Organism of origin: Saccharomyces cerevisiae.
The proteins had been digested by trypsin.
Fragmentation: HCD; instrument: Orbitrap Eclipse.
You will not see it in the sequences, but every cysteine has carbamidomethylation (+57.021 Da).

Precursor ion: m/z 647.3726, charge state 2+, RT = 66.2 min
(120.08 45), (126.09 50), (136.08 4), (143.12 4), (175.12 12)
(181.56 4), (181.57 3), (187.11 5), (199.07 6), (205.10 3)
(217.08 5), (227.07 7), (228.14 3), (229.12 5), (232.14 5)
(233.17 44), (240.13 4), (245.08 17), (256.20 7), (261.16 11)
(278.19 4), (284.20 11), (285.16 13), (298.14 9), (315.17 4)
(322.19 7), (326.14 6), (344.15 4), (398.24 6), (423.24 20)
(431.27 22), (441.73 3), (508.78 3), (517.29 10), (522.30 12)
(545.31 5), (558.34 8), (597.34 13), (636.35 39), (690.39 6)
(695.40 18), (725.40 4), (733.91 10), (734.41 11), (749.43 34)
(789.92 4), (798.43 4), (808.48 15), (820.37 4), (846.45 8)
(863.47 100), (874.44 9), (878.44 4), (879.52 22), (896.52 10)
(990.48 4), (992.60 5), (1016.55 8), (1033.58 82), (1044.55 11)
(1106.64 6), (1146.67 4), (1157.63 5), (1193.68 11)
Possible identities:
* FLK[Acetyl]NLNVTFR (0.99)
Theoretical neutral mass: 1292.7241 Da
Protein's organism: Saccharomyces cerevisiae
Precursor neutral mass: 1292.731 Da
Assignments:
y1 175.12
y2 322.19
y3 423.24
y4 522.30
y5 636.35
y6 749.43
y7 863.47
y8 1033.58
y8^2 517.29
y9 1146.67
b2 261.16
b3 431.27
b4 545.31
y7-NH3 846.45
y8-NH3 1016.55
y8-NH3^2 508.78
a2 233.17
internal NL 228.14
internal LK[Acetyl]-CO 256.20
internal LK[Acetyl] 284.20
internal K[Acetyl]N 285.16
internal NVT 315.17
internal LK[Acetyl]N 398.24
Imm-F 120.08
Imm-K(ac)-NH3 126.09
Imm-K(ac) 143.12
Further peaks fit a co-eluting peptide: EDVESSVSNLALHNLVGR, charge 3, m/z 647.00; its peaks: y2 232.14, b2 245.08, b3 344.15, y5 558.34, y6 695.40, y7 808.48, y8 879.52, y9 992.60, y10 1106.64, y11 1193.68